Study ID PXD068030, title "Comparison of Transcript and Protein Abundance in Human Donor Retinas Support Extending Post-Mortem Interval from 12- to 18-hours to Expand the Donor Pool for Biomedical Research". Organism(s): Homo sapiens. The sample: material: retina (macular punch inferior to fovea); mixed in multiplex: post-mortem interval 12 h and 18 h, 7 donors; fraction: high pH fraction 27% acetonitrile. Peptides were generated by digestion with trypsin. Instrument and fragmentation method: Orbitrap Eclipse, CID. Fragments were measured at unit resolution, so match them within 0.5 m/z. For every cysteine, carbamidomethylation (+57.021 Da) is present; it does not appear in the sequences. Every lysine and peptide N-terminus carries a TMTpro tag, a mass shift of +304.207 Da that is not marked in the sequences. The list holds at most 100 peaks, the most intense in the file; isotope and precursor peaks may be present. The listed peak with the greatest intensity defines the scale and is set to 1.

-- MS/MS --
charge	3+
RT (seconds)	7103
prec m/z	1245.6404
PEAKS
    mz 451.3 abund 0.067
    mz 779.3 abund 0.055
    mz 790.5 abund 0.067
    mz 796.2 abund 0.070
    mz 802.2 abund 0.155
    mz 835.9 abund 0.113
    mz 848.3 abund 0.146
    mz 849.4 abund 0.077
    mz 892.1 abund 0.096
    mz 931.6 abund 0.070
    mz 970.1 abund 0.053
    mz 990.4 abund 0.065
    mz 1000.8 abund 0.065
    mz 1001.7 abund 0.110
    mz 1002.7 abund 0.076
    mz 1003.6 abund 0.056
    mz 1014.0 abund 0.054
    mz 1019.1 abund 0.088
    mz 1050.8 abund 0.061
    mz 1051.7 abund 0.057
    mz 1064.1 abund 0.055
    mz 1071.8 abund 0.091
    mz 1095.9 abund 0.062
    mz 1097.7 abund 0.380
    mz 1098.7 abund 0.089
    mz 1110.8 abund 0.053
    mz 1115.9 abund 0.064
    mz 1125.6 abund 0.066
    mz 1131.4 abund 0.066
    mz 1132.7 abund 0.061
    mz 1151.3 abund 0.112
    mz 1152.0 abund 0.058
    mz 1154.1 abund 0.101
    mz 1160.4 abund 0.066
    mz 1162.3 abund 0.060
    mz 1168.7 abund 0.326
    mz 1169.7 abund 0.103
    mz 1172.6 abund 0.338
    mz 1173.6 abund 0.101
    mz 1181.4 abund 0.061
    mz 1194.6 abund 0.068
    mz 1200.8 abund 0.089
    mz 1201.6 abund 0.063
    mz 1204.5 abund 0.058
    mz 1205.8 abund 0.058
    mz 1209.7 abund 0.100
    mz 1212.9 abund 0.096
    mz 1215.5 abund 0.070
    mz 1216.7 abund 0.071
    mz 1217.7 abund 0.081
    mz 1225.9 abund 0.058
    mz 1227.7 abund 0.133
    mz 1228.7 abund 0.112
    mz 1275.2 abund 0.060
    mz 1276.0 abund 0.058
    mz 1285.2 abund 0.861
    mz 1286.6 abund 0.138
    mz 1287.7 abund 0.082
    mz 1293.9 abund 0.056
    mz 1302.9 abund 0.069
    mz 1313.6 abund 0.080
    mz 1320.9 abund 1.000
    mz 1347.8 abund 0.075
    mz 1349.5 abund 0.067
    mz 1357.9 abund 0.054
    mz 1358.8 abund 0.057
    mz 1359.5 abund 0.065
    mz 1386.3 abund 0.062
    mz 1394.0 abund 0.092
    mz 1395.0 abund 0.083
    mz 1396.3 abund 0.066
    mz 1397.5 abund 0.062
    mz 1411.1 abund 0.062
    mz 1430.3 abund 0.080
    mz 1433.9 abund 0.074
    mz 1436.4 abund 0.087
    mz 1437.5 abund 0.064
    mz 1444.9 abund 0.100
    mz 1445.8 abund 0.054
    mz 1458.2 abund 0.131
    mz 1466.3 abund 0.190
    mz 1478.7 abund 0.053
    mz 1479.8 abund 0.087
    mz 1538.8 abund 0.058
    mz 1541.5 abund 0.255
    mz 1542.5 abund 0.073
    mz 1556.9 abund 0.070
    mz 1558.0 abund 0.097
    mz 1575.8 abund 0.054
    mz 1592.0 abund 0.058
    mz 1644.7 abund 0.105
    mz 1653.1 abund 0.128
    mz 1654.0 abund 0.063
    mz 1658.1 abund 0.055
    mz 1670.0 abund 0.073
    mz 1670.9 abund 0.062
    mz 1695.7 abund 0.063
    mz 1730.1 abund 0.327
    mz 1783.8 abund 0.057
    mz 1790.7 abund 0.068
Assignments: {"1172.6": "y10", "848.3": "y7", "1286.6": "y11", "1173.6": "y10 iso1", "892.1": "b16²⁺", "1287.7": "y11 iso1", "849.4": "y7 iso1", "1670.0": "b15", "1556.9": "b14", "1670.9": "b15 iso1", "1358.8": "b12"}
Candidates, best first:
1. AGGLGINLATADVVILYDSDWNPQVDLQAMDR (0.90)
PTMs: only the fixed ones | Monoisotopic mass: 3733.8946 Da | Mass error: +1.3 ppm | Share of listed intensity explained: 12% | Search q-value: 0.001 | Protein match: SWI/SNF-related matrix-associated actin-dependent regulator of chromatin subfamily A member 5 (SMARCA5, O60264) | Residues: 561-592 | Protein's organism: Homo sapiens | Precursor neutral mass: 3733.899 Da | Residues the ladder does not order: A1-D12, Y17-W21, P23-V25, D26-R32